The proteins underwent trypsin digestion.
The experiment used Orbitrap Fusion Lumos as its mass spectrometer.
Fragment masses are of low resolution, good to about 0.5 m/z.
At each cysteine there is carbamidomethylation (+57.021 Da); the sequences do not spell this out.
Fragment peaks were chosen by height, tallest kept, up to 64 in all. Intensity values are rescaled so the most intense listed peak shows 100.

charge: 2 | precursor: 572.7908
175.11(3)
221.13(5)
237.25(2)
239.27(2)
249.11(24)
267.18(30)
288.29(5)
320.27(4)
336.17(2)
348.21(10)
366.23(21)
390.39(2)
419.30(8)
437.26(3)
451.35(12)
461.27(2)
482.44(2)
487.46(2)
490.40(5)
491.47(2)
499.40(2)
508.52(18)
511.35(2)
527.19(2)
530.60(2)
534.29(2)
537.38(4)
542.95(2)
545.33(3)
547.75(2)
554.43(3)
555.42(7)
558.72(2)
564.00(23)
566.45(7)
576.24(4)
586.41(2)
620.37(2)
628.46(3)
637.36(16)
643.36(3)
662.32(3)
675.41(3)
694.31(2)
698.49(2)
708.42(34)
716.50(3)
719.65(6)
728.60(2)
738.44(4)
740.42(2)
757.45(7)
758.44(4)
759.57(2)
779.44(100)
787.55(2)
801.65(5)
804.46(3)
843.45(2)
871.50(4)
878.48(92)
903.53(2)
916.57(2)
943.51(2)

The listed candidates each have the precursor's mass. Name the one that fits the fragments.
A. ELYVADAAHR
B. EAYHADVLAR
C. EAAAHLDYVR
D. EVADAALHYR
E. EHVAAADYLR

E = EHVAAADYLR.

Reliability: very high
Marked peaks:
y1 175.11
y2 288.29
y3 451.35
y4 566.45
y5 637.36
y6 708.42
y7 779.44
y8 878.48
y9++ 508.52
b2 267.18
b3 366.23
b4 437.26
b7 694.31
b2-H2O 249.11
b3-H2O 348.21
b4-H2O 419.30
b5-H2O 490.40
a2 239.27
precursor-H2O++ 564.00
b5-H2O isotope 491.47